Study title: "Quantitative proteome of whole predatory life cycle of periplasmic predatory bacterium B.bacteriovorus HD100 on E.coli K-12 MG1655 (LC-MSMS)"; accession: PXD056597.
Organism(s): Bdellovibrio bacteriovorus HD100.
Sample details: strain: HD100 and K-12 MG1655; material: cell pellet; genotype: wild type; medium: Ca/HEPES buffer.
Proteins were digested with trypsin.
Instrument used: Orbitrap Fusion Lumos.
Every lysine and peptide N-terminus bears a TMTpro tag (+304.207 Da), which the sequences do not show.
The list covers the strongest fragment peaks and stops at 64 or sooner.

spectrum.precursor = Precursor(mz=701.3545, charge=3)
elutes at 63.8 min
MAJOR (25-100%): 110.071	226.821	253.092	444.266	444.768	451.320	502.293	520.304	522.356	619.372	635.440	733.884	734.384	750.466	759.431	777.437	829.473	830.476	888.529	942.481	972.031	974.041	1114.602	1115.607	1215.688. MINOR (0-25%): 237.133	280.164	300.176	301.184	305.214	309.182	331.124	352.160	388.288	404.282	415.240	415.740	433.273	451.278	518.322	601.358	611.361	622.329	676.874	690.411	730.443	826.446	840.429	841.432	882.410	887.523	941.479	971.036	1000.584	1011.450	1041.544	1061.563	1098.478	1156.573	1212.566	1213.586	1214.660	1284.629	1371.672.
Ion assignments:
622.329: y5
882.410: y7
1011.450: y8
1098.478: y9
404.282: b1
518.322: b2
619.372: b3
690.411: b4
777.437: b5
601.358: b3-H2O
759.431: b5-H2O
305.214: tag ion
Candidate: VNTASLNSEEMNGLYR, probability 0.90
Chemical formula: C82[13C]7H145N23[15N]2O31S; Monoisotopic mass: 2101.0435 Da; Precursor mass error: -0.8 ppm; Matched intensity: 12%; Bond coverage: 9 of 15; Protein match: Phosphoenolpyruvate synthase (ppsA, Q6MIK2); Position in protein: 262-277; Protein's organism: Bdellovibrio bacteriovorus; Precursor neutral mass: 2101.042 Da; Residues whose order the peaks leave open: L6-N7, E10-M11, N12-R16
Likely co-fragmented peptide: GASPLSAGDVTNDLSHVR/3 at m/z 700.70, with b2 433.273, b3 520.304, y5 611.361, b5 730.443, y7 840.429, y8 941.479